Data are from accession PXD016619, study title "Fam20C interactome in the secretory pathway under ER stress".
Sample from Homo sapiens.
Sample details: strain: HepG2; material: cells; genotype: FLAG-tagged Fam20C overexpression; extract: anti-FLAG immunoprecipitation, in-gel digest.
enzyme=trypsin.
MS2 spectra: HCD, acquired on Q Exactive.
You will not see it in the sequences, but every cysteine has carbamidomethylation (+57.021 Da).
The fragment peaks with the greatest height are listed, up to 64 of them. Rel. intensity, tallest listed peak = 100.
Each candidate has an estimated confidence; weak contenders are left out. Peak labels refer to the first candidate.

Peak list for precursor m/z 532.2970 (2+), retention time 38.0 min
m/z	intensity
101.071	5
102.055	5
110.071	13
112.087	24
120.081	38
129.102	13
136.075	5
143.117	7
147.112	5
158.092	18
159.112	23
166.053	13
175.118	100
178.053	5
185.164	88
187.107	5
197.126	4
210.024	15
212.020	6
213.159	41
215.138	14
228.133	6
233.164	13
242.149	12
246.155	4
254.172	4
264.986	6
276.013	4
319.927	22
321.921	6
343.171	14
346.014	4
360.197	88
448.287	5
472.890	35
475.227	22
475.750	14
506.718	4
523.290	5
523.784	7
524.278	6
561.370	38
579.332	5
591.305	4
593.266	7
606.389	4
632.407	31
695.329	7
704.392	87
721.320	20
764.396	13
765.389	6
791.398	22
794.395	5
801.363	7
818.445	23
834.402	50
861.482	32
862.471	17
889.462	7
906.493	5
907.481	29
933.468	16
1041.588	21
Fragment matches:
175.118 y1
185.164 a2
360.197 y3
704.392 b6
834.402 y7-NH3
213.159 b2
112.087 imm(R-NH3)
721.320 y6-NH3
158.092 y1-NH3
933.468 y8-NH3
343.171 y3-NH3
475.750 y8²⁺
242.149 LQ internal
523.784 precursor-NH3²⁺
593.266 y5-NH3
101.071 imm(Q)
523.290 precursor-H2O²⁺
246.155 y2
Putative peptide: IVLQIDNAR plus a sodium ion in place of a proton (+21.982 Da), site not determined
Confidence: probable